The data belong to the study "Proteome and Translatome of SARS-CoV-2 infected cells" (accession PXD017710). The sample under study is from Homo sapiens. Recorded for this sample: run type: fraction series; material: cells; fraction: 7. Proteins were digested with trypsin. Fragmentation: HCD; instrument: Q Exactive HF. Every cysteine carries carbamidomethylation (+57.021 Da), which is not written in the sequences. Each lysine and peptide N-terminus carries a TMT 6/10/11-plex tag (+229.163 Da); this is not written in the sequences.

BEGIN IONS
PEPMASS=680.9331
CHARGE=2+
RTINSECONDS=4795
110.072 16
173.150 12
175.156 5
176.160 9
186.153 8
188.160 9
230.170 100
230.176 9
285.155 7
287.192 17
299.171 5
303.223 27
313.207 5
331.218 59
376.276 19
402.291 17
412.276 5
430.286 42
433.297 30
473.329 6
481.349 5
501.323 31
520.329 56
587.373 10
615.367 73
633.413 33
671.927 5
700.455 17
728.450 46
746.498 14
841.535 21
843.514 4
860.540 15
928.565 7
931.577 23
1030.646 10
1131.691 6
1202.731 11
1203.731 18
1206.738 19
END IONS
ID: TVANLLSGK (99%)
Matched intensity: 82%; Bond coverage: 8 of 8; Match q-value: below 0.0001; Protein's organism: Homo sapiens; Order not fixed by the main ion series: none
Fragment ions: 230.170 whole tag | 285.155 int. VAN | 299.171 int. ANL | 303.223 a1 | 331.218 b1 | 376.276 y1 | 402.291 a2 | 412.276 b2-H2O | 430.286 b2 | 433.297 y2 | 473.329 a3 | 501.323 b3 | 520.329 y3 | 587.373 a4 | 615.367 b4 | 633.413 y4 | 671.927 prec-H2O++ | 700.455 a5 | 728.450 b5 | 746.498 y5 | 841.535 b6 | 843.514 y6-NH3 | 860.540 y6 | 928.565 b7 | 931.577 y7 | 1030.646 y8